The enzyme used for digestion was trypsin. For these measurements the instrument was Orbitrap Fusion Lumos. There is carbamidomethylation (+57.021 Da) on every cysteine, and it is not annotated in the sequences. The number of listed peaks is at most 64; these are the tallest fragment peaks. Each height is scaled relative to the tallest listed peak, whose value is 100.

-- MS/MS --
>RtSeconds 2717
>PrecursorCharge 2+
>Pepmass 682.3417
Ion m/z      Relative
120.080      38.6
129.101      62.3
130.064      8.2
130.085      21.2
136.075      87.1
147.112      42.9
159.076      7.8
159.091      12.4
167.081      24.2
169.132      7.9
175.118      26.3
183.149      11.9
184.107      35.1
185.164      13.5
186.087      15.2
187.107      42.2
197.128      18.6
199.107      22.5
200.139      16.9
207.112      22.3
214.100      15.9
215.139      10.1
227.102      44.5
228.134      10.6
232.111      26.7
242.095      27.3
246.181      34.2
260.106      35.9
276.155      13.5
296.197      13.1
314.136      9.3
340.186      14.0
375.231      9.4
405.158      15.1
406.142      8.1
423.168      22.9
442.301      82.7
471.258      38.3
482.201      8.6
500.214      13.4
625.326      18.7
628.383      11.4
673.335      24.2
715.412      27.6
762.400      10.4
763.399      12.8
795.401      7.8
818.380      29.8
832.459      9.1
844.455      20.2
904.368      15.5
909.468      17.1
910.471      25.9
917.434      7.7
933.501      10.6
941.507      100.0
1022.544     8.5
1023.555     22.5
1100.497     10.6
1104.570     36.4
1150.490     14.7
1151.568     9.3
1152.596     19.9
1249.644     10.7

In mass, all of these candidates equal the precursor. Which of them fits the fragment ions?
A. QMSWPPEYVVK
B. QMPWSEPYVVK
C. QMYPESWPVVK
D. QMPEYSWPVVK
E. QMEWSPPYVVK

C, namely QMYPESWPVVK.

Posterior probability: 0.99
Interpreted peaks:
y1-H2O 129.101
y1-NH3 130.085
immonium Y 136.075
y1 147.112
immonium W 159.091
internal-PV-CO 169.132
internal-PV 197.128
internal-PE-CO 199.107
internal-PE 227.102
a2 232.111
b2-H2O 242.095
y2 246.181
b2 260.106
internal-PVV 296.197
internal-PES 314.136
b3-H2O 405.158
b3-NH3 406.142
b3 423.168
y4 442.301
y8++ 471.258
internal-PESW 500.214
y5 628.383
precursor-H2O++ 673.335
y6 715.412
y7 844.455
b7-H2O 904.368
y8 941.507
y9 1104.570